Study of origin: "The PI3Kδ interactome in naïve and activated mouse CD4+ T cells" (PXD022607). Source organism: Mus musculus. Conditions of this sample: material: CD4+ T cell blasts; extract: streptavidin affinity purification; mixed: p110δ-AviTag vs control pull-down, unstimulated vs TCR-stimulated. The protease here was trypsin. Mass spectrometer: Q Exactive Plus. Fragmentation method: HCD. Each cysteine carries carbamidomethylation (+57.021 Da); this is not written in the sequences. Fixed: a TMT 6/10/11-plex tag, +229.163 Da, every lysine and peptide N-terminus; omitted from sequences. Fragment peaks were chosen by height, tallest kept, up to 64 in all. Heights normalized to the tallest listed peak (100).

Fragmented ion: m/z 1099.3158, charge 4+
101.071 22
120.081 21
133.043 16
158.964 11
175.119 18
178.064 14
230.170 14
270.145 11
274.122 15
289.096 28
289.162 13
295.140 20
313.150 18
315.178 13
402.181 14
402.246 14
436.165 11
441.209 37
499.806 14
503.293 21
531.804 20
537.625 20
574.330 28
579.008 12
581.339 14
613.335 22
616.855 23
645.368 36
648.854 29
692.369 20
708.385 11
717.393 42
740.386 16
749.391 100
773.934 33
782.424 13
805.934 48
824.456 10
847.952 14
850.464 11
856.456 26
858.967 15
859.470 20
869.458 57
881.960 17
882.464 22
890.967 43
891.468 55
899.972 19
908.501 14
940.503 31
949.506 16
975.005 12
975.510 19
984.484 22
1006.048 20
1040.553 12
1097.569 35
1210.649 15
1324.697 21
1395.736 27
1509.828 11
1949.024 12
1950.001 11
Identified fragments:
- y1, 175.119
- y2, 289.162
- y3, 402.246
- y4, 503.293
- y5, 574.330
- y6, 645.368
- y7, 782.424
- y8, 869.458
- y9, 984.484
- y10, 1097.569
- y11, 1210.649
- y12, 1324.697
- y13, 1395.736
- y18, 1949.024
- y18^2, 975.005
- b5^2, 531.804
- b6^2, 613.335
- b7^2, 648.854
- b8^2, 692.369
- b9^2, 749.391
- b10^2, 805.934
- b11^2, 856.456
- b12^2, 899.972
- b13^2, 949.506
- b14^2, 1006.048
- b9-H2O^2, 740.386
- b11-NH3^2, 847.952
- b12-H2O^2, 890.967
- b12-NH3^2, 891.468
- b13-H2O^2, 940.503
- int(LC), 274.122
- int(CQ), 289.096
- int(PSQ-H2O), 295.140
- int(PSQ), 313.150
- int(LCQ), 402.181
- int(CQF), 436.165
- int(PSQQ), 441.209
- Q immonium, 101.071
- F immonium, 120.081
- C(cam) immonium, 133.043
- intact tag, 230.170
- y18^2 iso1, 975.510
Suggested sequence: KEM[+15.9949]AQYASNITSVLCQFPSQQIANILDSHAATLNR 99%
Monoisotopic mass: 4393.2564 Da; Share of listed intensity explained: 74%; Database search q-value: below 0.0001; Organism: Mus musculus; Measured neutral mass: 4393.234 Da